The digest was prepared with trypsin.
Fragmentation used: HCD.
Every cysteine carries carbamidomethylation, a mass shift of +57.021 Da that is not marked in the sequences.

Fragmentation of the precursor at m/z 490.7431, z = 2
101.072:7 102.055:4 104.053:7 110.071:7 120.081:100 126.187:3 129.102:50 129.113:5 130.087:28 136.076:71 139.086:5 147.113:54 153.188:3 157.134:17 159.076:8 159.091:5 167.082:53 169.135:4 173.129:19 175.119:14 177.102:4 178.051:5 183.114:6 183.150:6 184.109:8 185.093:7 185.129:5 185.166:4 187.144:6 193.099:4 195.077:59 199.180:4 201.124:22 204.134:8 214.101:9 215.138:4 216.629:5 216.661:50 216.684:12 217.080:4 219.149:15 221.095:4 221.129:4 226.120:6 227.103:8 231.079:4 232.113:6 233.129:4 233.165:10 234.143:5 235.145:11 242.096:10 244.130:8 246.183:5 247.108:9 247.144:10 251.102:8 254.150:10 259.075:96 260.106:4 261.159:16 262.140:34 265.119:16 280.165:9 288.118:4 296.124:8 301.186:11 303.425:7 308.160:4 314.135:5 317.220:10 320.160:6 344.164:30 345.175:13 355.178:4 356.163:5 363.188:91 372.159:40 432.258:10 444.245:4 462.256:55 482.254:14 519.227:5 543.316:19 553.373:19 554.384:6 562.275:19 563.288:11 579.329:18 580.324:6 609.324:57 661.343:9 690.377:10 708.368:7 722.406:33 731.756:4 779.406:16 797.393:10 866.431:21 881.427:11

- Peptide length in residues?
  Number of residues: 8.

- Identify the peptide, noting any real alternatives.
  [-17.0265]-QM[+15.9949]IFVTDK - high

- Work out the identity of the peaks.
  imm(Q) 101.072 | imm(M) 104.053 | imm(F) 120.081 | y1-H2O 129.102 | y1-NH3 130.087 | y1 147.113 | internal-VT-CO 173.129 | internal-VT-H2O 183.114 | b2-CH4SO 195.077 | internal-VT 201.124 | internal-TD 217.080 | internal-FV-CO 219.149 | a2 231.079 | internal-IF-CO 233.165 | y2-H2O 244.130 | internal-FV 247.144 | b2 259.075 | internal-IF 261.159 | y2 262.140 | b3-CH4SO 308.160 | a3 344.164 | y3-H2O 345.175 | y3 363.188 | b3 372.159 | y4-H2O 444.245 | y4 462.256 | b4 519.227 | y5 609.324 | y6 722.406

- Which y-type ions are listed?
  y1, y2, y3, y4, y5 and y6.